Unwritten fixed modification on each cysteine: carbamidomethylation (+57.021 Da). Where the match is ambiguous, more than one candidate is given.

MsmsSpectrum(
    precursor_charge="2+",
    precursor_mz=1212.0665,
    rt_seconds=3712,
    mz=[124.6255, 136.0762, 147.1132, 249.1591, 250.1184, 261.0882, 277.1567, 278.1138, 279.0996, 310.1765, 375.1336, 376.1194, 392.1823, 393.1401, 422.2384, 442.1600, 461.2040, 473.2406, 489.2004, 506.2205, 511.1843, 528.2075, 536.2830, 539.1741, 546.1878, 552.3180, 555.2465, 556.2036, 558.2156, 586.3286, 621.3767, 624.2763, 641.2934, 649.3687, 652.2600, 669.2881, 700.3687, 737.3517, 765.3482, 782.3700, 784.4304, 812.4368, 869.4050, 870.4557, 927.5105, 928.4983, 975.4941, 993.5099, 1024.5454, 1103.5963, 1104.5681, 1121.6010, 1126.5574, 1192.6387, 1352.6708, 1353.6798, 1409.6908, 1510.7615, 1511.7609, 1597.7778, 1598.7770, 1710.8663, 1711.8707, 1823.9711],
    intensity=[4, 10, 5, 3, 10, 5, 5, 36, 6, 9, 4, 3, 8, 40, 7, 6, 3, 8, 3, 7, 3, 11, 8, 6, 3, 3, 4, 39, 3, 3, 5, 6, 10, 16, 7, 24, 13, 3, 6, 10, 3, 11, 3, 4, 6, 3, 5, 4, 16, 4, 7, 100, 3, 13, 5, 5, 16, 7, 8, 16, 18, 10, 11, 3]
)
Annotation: 147.1132 y1 +K, 310.1765 y2 +Y, 473.2406 y3 +Y, 586.3286 y4 +I, 700.3687 y5 +N, 278.1138 b2 +NY, 393.1401 b3 +D, 556.2036 b4 +Y, 669.2881 b5 +I, 782.3700 b6 +L, 869.4050 b7 +S, 261.0882 b2-17, 375.1336 b3-18, 539.1741 b4-17, 652.2600 b5-17, 765.3482 b6-17, 250.1184 a2, 528.2075 a4, 641.2934 a5, 392.1823 internal DYI, 442.1600 internal YDY, 555.2465 internal YDYI, 136.0762 imm Y
Candidate: NYDYILSTGCAPPGK[+86.0004]NIYYK
Probability: 99%
Mods: malonylation on K15; Chemical formula: C110H159N25O35S; Intensity explained: 43%; Backbone bonds with an ion: 11 of 19; Taxon: Mus musculus; Neutral mass: 2422.118 Da; Order not shown by the fragments: N1-Y2, T8-K15

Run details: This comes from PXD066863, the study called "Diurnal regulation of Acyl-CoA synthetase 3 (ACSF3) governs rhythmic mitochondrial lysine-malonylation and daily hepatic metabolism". Sampled organism(s): Mus musculus. Experimental condition: material: liver; genotype: Acsf3 knockdown (sh-Acsf3); time: 21 hour; extract: anti-malonyl-lysine antibody enrichment; spike-in: heavy SILAC liver reference mix. Proteolytic enzyme: trypsin. MS/MS on Orbitrap Exploris 480, fragmentation by HCD.